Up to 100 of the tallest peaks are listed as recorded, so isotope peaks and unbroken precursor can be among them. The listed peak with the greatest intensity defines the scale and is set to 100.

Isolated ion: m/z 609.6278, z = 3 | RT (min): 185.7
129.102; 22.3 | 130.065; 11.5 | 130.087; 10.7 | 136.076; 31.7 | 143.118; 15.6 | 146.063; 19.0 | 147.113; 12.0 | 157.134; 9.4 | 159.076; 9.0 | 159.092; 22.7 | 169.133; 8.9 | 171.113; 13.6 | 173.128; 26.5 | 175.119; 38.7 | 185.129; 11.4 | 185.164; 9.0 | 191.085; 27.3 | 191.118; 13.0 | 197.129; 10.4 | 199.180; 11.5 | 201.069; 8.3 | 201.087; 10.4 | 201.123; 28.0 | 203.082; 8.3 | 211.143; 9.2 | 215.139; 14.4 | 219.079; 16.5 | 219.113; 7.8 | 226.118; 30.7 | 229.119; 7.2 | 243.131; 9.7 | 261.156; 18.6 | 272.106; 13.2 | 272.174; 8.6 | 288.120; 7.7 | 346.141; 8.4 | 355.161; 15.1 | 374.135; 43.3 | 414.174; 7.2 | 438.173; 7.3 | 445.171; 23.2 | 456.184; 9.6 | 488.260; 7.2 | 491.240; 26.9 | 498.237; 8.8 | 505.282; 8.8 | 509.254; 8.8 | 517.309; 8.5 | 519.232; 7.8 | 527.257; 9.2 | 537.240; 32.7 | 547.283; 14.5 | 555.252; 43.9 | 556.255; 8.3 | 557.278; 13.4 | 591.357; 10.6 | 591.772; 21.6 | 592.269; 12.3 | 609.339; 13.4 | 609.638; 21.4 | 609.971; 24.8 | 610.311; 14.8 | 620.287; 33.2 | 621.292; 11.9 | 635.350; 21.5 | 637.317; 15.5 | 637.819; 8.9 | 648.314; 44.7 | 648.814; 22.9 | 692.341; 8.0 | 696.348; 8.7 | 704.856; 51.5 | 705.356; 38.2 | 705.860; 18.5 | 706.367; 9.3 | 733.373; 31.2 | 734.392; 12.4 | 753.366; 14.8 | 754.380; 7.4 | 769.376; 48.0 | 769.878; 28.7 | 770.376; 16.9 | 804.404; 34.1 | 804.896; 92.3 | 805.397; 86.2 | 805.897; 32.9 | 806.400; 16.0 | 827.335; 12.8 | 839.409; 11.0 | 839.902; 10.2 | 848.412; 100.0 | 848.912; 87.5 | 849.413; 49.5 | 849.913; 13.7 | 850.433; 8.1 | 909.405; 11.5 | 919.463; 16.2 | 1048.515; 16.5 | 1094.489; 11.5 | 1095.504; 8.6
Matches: {"MSAELIC(+57.02)PVAIEQGMR plus a sodium ion in place of a proton (+21.982 Da), site not determined": "good"}
Peak labels:
y15^2: 848.412
y14^2: 804.896
y15^2 13C: 848.912
y14^2 13C: 805.397
y15^2 13C2: 849.413
y13^2: 769.376
y1: 175.119
y7: 804.404
y5: 620.287
y14^2 13C2: 805.897
y6: 733.373
y13^2 13C: 769.878
a2: 191.085
y4: 491.240
y13^2 13C2: 770.376
b2: 219.079
y14^2 13C3: 806.400
y11^2: 637.317
y15^2 13C3: 849.913
b3-H2O: 272.106
b7: 827.335
y5 13C: 621.292
b10: 1094.489
y15-H2O^2: 839.409
y11^2 13C: 637.819
b2-H2O: 201.069

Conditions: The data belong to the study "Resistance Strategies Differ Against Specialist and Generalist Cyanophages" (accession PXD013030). The sample: organism: Synechococcus; treatment: cyanophage infection. Peptides were generated by digestion with trypsin. Setup: Q Exactive, HCD.